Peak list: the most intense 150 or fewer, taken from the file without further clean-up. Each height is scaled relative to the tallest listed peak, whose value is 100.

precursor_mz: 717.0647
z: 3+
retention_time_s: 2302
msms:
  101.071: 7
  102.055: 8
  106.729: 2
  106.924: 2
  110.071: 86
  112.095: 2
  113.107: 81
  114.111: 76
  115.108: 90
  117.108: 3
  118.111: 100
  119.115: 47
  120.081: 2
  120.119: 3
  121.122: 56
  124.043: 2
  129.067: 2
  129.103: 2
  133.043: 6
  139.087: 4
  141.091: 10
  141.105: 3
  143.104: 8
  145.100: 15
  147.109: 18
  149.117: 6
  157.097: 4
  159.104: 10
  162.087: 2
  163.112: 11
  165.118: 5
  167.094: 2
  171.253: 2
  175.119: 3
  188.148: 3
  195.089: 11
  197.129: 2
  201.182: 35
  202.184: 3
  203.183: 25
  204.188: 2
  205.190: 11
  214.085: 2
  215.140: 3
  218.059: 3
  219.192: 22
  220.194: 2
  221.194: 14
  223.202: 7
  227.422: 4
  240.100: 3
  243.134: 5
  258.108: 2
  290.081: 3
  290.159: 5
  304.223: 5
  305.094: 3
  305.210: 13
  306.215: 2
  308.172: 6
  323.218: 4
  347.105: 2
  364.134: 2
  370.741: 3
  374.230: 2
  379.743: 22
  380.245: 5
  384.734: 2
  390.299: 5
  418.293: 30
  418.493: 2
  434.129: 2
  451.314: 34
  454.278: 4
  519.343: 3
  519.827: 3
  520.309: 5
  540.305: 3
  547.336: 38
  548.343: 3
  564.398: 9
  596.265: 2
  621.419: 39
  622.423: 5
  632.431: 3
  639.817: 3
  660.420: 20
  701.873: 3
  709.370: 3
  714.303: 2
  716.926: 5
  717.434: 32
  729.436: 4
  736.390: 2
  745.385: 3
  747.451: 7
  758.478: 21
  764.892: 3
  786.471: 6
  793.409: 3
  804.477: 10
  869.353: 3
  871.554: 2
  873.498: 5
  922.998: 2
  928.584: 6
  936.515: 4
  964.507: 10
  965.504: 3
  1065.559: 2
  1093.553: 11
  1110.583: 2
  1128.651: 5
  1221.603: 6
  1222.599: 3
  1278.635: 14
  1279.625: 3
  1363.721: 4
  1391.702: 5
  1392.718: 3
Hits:
* (+304.21)-LEISGC(+57.02)EQGLHGIK(+304.21) | firm, 99%
PTMs: an iTRAQ 8-plex tag on the N-terminus, carbamidomethylation on C6 and an iTRAQ 8-plex tag on K14
Elemental formula: C79[13C]14H157N25[15N]2O28S
Theoretical neutral mass: 2148.1822 Da
Intensity explained: 72%
Bonds covered: 13 of 13
Neutral mass: 2148.172 Da
Assigned peaks: imm. Q 101.07; imm. E 102.06; imm. H 110.07; reporter ion 113.11; reporter ion 114.11; reporter ion 115.11; reporter ion 117.11; reporter ion 118.11; reporter ion 119.12; reporter ion 120.12; reporter ion 121.12; imm. C(cam) 133.04; internal-HG 195.09; internal-EI-CO 215.14; internal-GC(+57.02) 218.06; internal-EI 243.13; internal-EQ 258.11; internal-C(+57.02)E 290.08; tag ion 305.21; tag ion 13C 306.22; internal-GLH 308.17; y4 2+ 379.74; y4 2+ 13C 380.25; a1 390.30; b1 418.29; internal-SGC(+57.02)E 434.13; y1 451.31; a2 519.34; y7-NH3 2+ 520.31; b2 547.34; b2 13C 548.34; y2 564.40; y3 621.42; y3 13C 622.42; a3 632.43; b3 660.42; y10 2+ 701.87; b4-H2O 729.44; y11-H2O 2+ 736.39; y11 2+ 745.39; b4 747.45; y4 758.48; b11 2+ 764.89; b5-H2O 786.47; b12 2+ 793.41; b5 804.48; y5 871.55; y6 928.58; b6 964.51; b6 13C 965.50; b7 1093.55; b8 1221.60; b8 13C 1222.60; b9 1278.64; b10 1391.70

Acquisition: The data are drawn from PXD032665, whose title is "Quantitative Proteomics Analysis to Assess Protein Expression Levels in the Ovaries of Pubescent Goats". The sample under study is from Capra hircus. Recorded for this sample: strain: Anhui white goat; material: ovary; itraq mix: prepubertal and pubertal ovaries. The digestion used trypsin. Note that the instrument was Q Exactive HF.